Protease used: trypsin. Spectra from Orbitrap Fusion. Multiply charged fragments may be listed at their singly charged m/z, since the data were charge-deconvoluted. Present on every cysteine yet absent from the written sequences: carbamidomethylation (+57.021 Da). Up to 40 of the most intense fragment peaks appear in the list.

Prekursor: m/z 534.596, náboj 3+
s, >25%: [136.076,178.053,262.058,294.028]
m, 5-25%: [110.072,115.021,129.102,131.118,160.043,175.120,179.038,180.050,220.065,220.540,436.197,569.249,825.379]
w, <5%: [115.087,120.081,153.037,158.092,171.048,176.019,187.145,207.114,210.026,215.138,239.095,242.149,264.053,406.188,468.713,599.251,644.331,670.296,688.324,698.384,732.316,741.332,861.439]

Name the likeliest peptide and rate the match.
  ALREEVYAAYCTR (99%)

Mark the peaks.
136.076: immonium Y, 175.120: y1, 436.197: y3, 670.296: y5, 741.332: y6, 698.384: b6, 158.092: y1-NH3, 861.439: b7, 599.251: y4